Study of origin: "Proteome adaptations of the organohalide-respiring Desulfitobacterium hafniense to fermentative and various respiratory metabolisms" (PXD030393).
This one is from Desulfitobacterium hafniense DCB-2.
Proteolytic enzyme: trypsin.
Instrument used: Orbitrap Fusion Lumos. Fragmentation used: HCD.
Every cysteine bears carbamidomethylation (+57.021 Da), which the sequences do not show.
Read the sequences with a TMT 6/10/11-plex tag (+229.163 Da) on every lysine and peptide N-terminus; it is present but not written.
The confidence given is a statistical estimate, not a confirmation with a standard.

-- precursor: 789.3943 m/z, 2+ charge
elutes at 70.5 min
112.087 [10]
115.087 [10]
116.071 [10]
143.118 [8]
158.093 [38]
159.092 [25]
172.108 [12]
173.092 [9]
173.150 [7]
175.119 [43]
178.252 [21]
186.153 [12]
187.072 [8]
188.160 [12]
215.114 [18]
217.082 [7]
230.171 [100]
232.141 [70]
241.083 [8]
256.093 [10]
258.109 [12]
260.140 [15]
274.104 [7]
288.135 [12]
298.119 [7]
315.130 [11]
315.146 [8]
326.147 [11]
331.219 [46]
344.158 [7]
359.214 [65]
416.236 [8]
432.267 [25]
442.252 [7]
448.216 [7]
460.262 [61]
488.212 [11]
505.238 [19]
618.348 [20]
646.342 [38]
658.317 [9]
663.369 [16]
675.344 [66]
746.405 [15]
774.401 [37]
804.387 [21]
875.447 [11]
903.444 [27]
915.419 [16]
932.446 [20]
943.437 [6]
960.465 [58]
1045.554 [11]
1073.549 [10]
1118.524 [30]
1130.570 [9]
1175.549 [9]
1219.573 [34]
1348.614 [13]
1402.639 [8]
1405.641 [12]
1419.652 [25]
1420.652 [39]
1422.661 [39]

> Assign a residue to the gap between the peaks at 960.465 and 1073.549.
It works out to 113.084, which fits leucine or isoleucine (L/I) (residue mass 113.084).

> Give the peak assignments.
230.171 whole tag, 232.141 y2, 675.344 y7, 359.214 b1, 460.262 b2, 960.465 b6, 331.219 a1, 175.119 y1, 158.093 y1-NH3, 646.342 b3, 774.401 b4, 1219.573 y11, 1118.524 y10, 903.444 b5, 159.092 imm W, 432.267 a2, 804.387 y8, 932.446 y9, 618.348 a3, 505.238 y5, 215.114 y2-NH3, 915.419 y9-NH3, 260.140 internal TW-CO, 746.405 a4, 258.109 internal QE, 288.135 internal TW, 1045.554 a7, 875.447 a5, 315.130 internal QEG, 488.212 y5-NH3, 112.087 imm R-NH3, 1073.549 b7, 256.093 internal GSE-H2O, 1130.570 b8, 658.317 y7-NH3, 315.146 internal WQ, 187.072 internal EG, 217.082 internal SE, 448.216 y4, 442.252 b2-H2O, 344.158 y3-NH3, 274.104 internal GSE, 943.437 b6-NH3

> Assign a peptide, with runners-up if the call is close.
ETWQEGLGSEGR - 0.99

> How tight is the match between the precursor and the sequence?
m/z (calc) = 789.3915; error = +3.6 ppm.

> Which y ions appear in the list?
y1, y2, y4, y5, y7, y8, y9, y10 and y11.